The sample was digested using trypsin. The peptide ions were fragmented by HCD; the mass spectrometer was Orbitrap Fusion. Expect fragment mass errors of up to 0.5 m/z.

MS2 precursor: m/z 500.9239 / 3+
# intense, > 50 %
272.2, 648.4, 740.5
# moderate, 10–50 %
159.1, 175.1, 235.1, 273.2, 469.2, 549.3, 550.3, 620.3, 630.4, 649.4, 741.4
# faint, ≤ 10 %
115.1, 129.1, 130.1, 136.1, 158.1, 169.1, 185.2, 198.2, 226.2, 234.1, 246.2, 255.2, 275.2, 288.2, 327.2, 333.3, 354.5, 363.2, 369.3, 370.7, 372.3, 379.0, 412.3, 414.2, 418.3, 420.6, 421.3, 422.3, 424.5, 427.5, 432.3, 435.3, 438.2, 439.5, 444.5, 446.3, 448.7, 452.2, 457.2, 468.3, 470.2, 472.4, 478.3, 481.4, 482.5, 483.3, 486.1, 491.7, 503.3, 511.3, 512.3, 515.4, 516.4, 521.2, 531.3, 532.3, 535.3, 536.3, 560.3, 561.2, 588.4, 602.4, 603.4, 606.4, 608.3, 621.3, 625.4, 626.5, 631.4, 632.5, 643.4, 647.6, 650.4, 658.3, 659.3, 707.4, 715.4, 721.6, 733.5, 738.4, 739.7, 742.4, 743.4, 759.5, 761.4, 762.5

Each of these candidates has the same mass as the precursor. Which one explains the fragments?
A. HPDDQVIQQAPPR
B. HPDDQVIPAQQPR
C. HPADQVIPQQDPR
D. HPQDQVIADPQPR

(C)
b and y ions with a match: 7 for A, 4 for B, 14 for C and 9 for D.

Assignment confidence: very strong
Ions assigned: y2 (272.2), y6 (740.5), b6 (648.4), y6 isotope (741.4), b5 (549.3), b6 isotope (649.4), b6-H2O (630.4), b2 (235.1), b5 isotope (550.3), a6 (620.3), y1 (175.1), b7 (761.4), y6++ (370.7), b6-H2O isotope (631.4), y5 (643.4), y4 (515.4), b7 isotope (762.5)